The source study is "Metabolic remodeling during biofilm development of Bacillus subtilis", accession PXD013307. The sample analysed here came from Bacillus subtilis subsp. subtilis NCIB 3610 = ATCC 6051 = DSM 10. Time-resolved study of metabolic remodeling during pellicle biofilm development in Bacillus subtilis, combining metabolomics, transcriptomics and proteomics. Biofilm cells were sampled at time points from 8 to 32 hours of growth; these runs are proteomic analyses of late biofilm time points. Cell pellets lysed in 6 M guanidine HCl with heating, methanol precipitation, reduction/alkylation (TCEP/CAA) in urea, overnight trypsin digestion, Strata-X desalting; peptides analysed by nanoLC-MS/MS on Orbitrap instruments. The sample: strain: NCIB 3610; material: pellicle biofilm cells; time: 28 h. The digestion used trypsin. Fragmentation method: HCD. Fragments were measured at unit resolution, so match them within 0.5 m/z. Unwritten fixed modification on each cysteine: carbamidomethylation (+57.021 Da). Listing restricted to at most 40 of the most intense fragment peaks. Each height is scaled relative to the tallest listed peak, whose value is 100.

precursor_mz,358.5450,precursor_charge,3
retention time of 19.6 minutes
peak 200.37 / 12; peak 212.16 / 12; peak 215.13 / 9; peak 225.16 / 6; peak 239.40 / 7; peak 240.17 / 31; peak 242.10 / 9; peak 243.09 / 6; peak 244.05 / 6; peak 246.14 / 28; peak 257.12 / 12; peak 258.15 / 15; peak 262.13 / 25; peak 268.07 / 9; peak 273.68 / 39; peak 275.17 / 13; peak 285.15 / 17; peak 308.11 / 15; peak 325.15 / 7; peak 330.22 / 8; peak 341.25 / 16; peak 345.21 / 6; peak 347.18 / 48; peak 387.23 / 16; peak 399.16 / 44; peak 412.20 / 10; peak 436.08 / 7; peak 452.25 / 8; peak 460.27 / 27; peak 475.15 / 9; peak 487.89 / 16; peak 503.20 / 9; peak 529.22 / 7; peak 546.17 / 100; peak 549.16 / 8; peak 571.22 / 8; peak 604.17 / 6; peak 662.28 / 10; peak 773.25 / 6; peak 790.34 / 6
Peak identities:
  275.17 y2 +QK
  549.16 y4 +HH
  790.34 y6 +QL
  452.25 y7 2+ +L
  487.89 y8 2+ +A
  257.12 y2-H2O
  412.20 y3 or b4
  662.28 y5 or b6
Assignment: VALQLHHQK
P(correct): 90%
Runners-up: none
Calculated monoisotopic mass: 1072.6142 Da; Explained intensity: 13%; Protein: Polyketide synthase PksL (pksL, Q05470); Residues: 797-805; Organism: Bacillus subtilis